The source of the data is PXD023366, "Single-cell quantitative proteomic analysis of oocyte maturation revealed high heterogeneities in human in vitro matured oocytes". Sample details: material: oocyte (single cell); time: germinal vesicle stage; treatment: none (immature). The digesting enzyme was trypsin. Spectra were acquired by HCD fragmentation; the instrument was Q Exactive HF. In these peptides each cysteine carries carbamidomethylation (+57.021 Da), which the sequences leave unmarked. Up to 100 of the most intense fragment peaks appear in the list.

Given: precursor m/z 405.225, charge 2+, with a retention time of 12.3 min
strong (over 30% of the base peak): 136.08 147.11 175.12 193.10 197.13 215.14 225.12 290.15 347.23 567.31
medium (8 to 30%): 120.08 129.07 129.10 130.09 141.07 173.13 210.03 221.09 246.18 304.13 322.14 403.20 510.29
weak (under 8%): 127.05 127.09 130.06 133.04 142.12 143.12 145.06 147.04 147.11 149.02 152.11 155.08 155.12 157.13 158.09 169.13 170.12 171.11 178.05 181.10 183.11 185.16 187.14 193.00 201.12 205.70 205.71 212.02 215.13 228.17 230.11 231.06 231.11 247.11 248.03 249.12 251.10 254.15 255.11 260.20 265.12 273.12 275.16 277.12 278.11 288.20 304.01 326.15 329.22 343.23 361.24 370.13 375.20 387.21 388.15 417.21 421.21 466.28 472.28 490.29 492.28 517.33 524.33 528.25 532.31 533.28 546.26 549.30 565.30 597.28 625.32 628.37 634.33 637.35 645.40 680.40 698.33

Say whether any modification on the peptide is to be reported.
Negative.

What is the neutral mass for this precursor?
Take the m/z, subtract 1.00728, multiply what remains by 2, and you get 808.435 Da.

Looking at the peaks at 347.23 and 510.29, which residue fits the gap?
Delta = 163.06; match: tyrosine (Y) (residue mass 163.06).

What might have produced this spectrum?
ELGYTVK (99%)

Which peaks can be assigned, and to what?
y1 147.11, y2 246.18, y3 347.23, y4 510.29, y5 567.31, y6 680.40, y1-H2O 129.10, y1-NH3 130.09, y2-H2O 228.17, y3-H2O 329.22, y4-H2O 492.28, y5-H2O 549.30, y5-H2O++ 275.16, b2-H2O 225.12, b5-H2O 546.26, a2 215.14, int. LG-CO 143.12, int. LG 171.11, int. TV-CO 173.13, int. TV-H2O 183.11, int. GY-CO 193.10, int. TV 201.12, int. GY 221.09, int. YT-H2O 247.11, int. YT 265.12, int. GYT-H2O 304.13, int. GYT 322.14, int. GYTV 421.21, imm. Y 136.08

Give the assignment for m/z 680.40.
m/z: 680.40 | Ion: y6 | Description: the last 6 residues (LGYTVK), charge 1+

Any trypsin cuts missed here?
None present.

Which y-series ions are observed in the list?
y1, y2, y3, y4, y5 and y6.

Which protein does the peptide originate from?
Alpha-2-macroglobulin receptor-associated protein (LRPAP1, P30533), residues 333 to 339.